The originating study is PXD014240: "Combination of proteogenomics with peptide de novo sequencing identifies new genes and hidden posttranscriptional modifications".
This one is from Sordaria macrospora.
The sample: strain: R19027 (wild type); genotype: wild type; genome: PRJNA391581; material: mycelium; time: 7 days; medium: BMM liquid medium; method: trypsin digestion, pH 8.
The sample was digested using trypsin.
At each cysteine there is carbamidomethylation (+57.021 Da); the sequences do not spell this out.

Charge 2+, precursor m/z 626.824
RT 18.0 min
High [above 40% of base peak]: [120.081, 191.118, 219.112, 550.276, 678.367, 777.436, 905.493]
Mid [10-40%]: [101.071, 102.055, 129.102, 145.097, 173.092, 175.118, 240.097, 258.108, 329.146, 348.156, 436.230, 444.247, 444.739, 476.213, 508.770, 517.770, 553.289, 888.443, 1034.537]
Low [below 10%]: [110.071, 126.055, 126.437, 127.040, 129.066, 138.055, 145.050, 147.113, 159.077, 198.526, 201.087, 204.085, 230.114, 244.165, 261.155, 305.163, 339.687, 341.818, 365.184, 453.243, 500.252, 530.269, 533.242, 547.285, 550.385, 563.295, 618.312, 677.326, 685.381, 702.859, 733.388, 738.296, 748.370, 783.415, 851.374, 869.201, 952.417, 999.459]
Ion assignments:
y5+: 678.367
y6+: 777.436
b2+: 219.112
y4+: 550.276
a2+: 191.118
y7+: 905.493
Imm-F: 120.081
y9++: 553.289
y8+: 1034.537
y8-H2O++: 508.770
y8++: 517.770
b3+: 348.156
Imm-Q: 101.071
b4+: 476.213
y1+: 175.118
y7-NH3++: 444.739
internal EQ-H2O: 240.097
internal EQ: 258.108
internal AE-CO: 173.092
Imm-E: 102.055
y3+: 436.230
internal AEQ: 329.146
internal AE: 201.087
y4-NH3+: 533.242
precursor-NH3++: 618.312
internal EQ-CO: 230.114
y2-NH3+: 305.163
y5++: 339.687
Suggested sequence: FAEQVKNNFR (99%)
Modified residues: none
Molecular formula: C56H85N17O16
Monoisotopic mass: 1251.6360 Da
Intensity explained: 77%
Backbone bonds with an ion: 8 of 9
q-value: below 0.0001
Protein match: Succinate-semialdehyde dehydrogenase (SMACR_00212, A0A8S9A7Z7)
Location: 355-364
Neutral mass: 1251.633 Da
Residues whose order the peaks leave open: N8-F9